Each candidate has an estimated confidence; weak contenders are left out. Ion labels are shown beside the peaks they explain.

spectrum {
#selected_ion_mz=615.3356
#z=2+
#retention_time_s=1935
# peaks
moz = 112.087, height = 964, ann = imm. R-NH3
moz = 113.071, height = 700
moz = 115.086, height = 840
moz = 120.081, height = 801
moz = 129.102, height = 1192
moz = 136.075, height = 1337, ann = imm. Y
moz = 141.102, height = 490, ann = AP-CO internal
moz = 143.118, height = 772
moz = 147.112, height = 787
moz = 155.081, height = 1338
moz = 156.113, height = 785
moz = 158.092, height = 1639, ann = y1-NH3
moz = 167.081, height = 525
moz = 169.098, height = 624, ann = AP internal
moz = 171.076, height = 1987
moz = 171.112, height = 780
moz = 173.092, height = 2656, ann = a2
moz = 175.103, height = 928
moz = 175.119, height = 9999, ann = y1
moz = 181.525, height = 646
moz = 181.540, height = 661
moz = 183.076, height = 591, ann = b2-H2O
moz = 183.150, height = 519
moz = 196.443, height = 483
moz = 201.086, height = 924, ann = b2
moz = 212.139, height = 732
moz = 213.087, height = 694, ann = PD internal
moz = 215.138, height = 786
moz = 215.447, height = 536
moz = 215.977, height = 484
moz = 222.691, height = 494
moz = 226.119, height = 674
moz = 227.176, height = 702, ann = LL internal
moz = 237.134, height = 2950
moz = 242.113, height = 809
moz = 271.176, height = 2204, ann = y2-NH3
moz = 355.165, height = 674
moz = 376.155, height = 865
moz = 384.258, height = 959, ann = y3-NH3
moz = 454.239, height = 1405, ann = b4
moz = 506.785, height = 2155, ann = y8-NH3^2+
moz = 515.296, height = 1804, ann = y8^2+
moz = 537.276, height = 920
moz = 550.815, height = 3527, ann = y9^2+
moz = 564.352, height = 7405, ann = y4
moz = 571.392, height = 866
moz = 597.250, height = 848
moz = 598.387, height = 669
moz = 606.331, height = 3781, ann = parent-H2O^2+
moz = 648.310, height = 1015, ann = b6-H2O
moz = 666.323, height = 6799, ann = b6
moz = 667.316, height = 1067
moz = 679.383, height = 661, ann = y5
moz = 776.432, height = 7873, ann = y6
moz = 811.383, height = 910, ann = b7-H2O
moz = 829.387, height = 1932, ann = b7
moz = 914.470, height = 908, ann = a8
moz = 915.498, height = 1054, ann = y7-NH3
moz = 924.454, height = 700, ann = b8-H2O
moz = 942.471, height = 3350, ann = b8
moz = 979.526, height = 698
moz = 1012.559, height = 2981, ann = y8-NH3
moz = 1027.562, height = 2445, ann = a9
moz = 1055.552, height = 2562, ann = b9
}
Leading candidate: EAPRPDYLLR
Certainty: 0.99
Modifications: none
Precursor mass error: +0.2 ppm
Matched intensity: 73%
Precursor neutral mass: 1228.657 Da

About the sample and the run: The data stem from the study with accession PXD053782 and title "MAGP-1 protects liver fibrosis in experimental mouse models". Derived from Mus musculus. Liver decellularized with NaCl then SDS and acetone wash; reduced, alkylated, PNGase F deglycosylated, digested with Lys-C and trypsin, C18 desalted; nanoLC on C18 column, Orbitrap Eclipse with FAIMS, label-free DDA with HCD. The protein sample was treated with trypsin for digestion. The peptide ions were fragmented by HCD.